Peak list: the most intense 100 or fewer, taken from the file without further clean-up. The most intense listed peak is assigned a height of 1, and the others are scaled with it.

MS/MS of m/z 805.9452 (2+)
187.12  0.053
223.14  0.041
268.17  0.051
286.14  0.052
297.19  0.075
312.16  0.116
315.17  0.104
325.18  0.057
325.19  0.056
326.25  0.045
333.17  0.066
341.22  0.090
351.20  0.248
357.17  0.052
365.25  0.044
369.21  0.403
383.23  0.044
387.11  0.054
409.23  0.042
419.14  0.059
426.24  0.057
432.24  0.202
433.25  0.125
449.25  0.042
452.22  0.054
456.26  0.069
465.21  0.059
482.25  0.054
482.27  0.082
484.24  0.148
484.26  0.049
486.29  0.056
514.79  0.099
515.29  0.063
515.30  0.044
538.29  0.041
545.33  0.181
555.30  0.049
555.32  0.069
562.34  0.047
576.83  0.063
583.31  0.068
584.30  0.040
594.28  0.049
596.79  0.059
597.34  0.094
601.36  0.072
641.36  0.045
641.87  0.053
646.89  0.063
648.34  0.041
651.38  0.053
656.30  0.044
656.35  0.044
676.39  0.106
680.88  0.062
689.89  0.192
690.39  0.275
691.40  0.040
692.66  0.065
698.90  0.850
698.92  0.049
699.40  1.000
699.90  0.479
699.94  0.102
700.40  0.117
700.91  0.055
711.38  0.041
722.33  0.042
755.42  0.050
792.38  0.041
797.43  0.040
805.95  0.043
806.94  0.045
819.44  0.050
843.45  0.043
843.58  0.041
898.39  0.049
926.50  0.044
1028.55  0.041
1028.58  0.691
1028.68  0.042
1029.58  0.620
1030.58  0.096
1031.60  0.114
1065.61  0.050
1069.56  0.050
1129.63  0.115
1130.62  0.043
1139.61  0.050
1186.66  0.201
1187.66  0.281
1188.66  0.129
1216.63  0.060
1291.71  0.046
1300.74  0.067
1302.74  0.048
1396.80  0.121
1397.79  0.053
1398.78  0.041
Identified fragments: 333.17 -> y2, 432.24 -> y3, 545.33 -> y4, 1028.58 -> y8, 514.79 -> y8²⁺, 1129.63 -> y9, 1186.66 -> y10, 1396.80 -> y12, 698.90 -> y12²⁺, 312.16 -> b3, 482.27 -> b5, 583.31 -> b6, 315.17 -> y2-H2O, 641.36 -> y11-H2O²⁺, 641.87 -> y11-NH3²⁺, 689.89 -> y12-H2O²⁺, 690.39 -> y12-NH3²⁺, 797.43 -> p-NH3²⁺, 268.17 -> internal-PLG, 326.25 -> internal-IIV, 369.21 -> internal-PLGT, 484.26 -> internal-PLC[Carbamidomethyl]I, 433.25 -> y3 iso1, 584.30 -> b6 iso1, 699.40 -> y12²⁺ iso1, 699.90 -> y12²⁺ iso2, 700.40 -> y12²⁺ iso3, 1029.58 -> y8 iso1, 1030.58 -> y8 iso2, 1187.66 -> y10 iso1, 1188.66 -> y10 iso2, 1397.79 -> y12 iso1
Hits:
1) DVPLGTPLC[Carbamidomethyl]IIVE[Carbamidomethyl]K (prob. 0.70)
2) another sequence or form (prob. 0.30)
Neutral mass: 1609.876 Da

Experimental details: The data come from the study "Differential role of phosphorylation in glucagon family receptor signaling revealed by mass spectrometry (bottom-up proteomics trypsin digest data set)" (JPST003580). Biological source: Homo sapiens. Digestion: trypsin.